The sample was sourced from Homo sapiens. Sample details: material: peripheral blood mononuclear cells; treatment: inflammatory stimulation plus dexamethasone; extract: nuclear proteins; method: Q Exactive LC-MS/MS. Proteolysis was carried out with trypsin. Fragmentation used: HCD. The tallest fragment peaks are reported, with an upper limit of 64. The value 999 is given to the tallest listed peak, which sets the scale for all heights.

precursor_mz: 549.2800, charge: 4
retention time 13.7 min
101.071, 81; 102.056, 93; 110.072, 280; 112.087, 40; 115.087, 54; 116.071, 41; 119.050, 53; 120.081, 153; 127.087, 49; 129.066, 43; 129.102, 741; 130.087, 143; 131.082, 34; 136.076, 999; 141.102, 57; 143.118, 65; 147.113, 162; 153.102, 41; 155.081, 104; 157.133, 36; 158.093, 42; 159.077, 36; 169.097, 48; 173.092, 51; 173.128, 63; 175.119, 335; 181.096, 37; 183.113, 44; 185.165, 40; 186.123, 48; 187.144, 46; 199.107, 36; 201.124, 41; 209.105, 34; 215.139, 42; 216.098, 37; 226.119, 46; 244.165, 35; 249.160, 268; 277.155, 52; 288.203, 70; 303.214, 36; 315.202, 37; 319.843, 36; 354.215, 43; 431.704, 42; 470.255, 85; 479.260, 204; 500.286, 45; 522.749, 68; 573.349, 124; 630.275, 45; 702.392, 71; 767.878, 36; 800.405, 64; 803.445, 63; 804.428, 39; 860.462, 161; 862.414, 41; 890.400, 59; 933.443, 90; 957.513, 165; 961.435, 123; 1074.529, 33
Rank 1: YLTNEREPYAPGTEGNVKR 0.90
Mods: none | Chemical formula: C95H148N28O32 | Calculated mass: 2193.0814 Da | Matched intensity: 51% | From protein: Zinc finger and BTB domain-containing protein 11 (ZBTB11, O95625)
Peak annotations: 102.06 = E immonium, 112.09 = R-NH3 immonium, 127.09 = int. PG-CO, 131.08 = int. GT-CO, 136.08 = Y immonium, 141.10 = int. AP-CO, 155.08 = int. PG, 158.09 = y1-NH3, 159.08 = int. GT, 169.10 = int. AP, 175.12 = y1, 187.14 = int. LT-CO, 215.14 = int. LT, 216.10 = int. TN, 226.12 = int. APG, 249.16 = a2, 277.16 = b2, 303.21 = y2, 319.84 = y9^3+, 470.26 = y9-H2O^2+, 479.26 = y9^2+, 573.35 = y5, 702.39 = y6, 803.45 = y7, 860.46 = y8, 957.51 = y9